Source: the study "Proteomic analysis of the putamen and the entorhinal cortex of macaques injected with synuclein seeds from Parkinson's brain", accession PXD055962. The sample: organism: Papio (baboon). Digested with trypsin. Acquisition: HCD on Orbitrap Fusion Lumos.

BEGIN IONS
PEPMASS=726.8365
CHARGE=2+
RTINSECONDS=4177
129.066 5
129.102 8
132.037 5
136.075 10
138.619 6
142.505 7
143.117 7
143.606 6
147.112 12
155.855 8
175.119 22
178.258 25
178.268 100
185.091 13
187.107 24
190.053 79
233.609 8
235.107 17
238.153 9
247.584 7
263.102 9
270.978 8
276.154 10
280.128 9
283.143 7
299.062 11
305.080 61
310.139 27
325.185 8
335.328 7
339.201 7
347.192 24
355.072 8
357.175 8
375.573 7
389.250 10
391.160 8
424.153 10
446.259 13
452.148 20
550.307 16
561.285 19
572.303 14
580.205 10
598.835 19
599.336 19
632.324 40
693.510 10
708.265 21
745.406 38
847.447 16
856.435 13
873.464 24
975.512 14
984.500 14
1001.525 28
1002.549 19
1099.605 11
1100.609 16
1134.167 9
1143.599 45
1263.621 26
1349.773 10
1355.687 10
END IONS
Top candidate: [+42.0106]-M[+15.9949]DFQQLADVAEK - 99%
Mods: acetylation on the N-terminus and oxidation on M1; Cleavages seen: 11 of 11; Residues the ladder does not order: none
Ions assigned: 129.102 y1-H2O | 147.112 y1 | 190.053 b1 | 235.107 internal-DF-CO | 263.102 internal-DF | 276.154 y2 | 305.080 b2 | 347.192 y3 | 357.175 internal-ADVA | 391.160 internal-DFQ | 424.153 a3 | 446.259 y4 | 452.148 b3 | 561.285 y5 | 580.205 b4 | 632.324 y6 | 708.265 b5 | 745.406 y7 | 856.435 y8-NH3 | 873.464 y8 | 984.500 y9-NH3 | 1001.525 y9 | 1263.621 y11